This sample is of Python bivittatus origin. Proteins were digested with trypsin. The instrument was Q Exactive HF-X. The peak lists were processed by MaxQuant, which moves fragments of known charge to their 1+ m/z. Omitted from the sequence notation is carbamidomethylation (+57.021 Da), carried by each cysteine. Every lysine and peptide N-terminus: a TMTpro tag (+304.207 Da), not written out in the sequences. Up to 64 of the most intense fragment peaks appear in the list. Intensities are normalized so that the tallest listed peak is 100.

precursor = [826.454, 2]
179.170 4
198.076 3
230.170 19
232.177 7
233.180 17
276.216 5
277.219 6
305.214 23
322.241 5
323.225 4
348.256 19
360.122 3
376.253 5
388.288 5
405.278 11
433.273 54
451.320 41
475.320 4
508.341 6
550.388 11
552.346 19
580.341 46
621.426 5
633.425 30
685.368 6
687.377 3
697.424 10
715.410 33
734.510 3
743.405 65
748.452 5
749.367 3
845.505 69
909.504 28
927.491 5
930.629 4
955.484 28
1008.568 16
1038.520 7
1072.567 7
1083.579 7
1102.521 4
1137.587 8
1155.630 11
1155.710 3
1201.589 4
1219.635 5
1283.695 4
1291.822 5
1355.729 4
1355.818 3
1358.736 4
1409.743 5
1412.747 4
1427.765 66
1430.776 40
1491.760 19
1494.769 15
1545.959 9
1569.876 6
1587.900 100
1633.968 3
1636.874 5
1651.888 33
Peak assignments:
y1 451.320
y2 550.388
y3 697.424
y5 909.504
y6 1072.567
y7 1219.635
b1 433.273
b2 580.341
b3 743.405
b5 955.484
b6 1102.521
b7 1201.589
y3-CH4SO 633.425
y4-CH4SO 748.452
y5-CH4SO 845.505
y6-CH4SO 1008.568
y7-CH4SO 1155.630
b6-CH4SO 1038.520
b7-CH4SO 1137.587
a1 405.278
a2 552.346
a3 715.410
a5 927.491
int. PDM[+15.9949] 360.122
intact tag 305.214
Sequences that fit:
#1 QFYPDM[+15.9949]VK, confident
Mods: oxidation on M6; Molecular formula: C64[13C]14H120N12[15N]4O20S; Calculated mass: 1650.8937 Da; Matched intensity: 54%; Backbone bonds with an ion: 6 of 7; Protein match: Methanethiol oxidase (LOC103054962, A0A9F2QBY8); Position in protein: 411-418; Order not shown by the fragments: P4-D5